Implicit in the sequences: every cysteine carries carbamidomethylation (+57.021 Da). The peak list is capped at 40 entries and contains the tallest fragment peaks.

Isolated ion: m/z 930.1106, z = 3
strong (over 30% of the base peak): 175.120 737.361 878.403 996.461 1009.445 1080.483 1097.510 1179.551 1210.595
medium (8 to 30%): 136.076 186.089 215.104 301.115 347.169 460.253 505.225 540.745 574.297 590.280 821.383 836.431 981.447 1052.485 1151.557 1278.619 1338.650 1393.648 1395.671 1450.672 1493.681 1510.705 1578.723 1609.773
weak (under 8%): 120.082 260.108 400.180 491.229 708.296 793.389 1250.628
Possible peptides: {"DASRDYIGMAVVDGQLTCVYNLGDR": "confident"}
Mods: only the fixed ones
Formula: C117H186N34O41S2
Theoretical neutral mass: 2787.2956 Da
Precursor error: +5.1 ppm
Source protein: Laminin subunit alpha-3 (LAMA3, Q16787)
Order not shown by the fragments: D1-Y6, G23-D24
Peaks accounted for: 1097.510 = y9, 1080.483 = b10, 1179.551 = b11, 996.461 = y8, 737.361 = y6, 1210.595 = y10, 1009.445 = b9, 175.120 = y1, 878.403 = b8, 1510.705 = y13, 836.431 = y7, 347.169 = y3, 574.297 = y5, 821.383 = b7, 1278.619 = b12, 1395.671 = y12, 540.745 = b10²⁺, 1151.557 = a11, 1393.648 = b13, 1052.485 = a10, 1609.773 = y14, 460.253 = y4, 505.225 = b9²⁺, 1578.723 = b15, 1450.672 = b14, 136.076 = immonium Y, 301.115 = int. DGQ, 590.280 = b11²⁺, 215.104 = int. VD, 1493.681 = y13-NH3, 1338.650 = y11, 186.089 = int. GQ, 981.447 = a9, 708.296 = b6, 1250.628 = a12, 260.108 = int. CV, 793.389 = a7

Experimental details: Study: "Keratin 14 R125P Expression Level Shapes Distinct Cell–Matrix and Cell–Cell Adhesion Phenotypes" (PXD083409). In terms of species, the sample is from Homo sapiens. Sample details: material: integrin adhesion complexes from keratinocytes; time: 72 h culture; extract: DTBP-crosslinked integrin adhesion complex isolation, in-gel trypsin digestion. The proteins underwent trypsin digestion. Measurements were performed with Q Exactive HF as the instrument.